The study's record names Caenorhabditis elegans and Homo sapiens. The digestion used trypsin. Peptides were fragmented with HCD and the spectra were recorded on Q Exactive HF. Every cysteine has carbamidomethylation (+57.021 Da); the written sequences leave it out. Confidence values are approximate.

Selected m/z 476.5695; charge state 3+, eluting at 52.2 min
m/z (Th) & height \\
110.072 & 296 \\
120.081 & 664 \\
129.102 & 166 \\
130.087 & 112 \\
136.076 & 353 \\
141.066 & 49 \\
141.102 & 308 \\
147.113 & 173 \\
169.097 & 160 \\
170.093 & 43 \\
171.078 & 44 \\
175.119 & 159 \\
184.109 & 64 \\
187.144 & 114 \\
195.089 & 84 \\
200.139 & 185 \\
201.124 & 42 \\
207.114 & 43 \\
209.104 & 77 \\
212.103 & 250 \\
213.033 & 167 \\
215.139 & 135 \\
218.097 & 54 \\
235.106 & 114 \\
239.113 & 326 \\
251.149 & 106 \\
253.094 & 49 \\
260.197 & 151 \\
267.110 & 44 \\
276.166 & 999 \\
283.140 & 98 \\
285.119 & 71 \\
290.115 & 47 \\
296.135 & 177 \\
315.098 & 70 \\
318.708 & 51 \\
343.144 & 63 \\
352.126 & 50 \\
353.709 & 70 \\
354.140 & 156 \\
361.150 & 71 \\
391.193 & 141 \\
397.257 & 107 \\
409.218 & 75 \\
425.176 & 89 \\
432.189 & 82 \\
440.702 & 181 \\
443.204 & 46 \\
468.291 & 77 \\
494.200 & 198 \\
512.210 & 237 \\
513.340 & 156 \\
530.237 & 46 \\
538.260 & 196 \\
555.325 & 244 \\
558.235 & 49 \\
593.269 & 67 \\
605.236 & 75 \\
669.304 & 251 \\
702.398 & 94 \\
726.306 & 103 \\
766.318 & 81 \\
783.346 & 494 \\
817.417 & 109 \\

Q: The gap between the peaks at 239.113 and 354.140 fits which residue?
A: Measured gap 115.027 versus residue mass 115.027: a match to aspartate (D).

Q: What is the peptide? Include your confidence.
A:
- THDASVDFSAHLK (0.99)

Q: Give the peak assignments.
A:
imm H	110.072
imm F	120.081
y1-H2O	129.102
y1-NH3	130.087
y1	147.113
b2	239.113
y2	260.197
internal SAH	296.135
b3	354.140
y3	397.257
y7++	409.218
b4	425.176
internal FSAH	443.204
y4	468.291
b5-H2O	494.200
b5	512.210
y5	555.325
b6-H2O	593.269
y6	702.398
b7	726.306
y7	817.417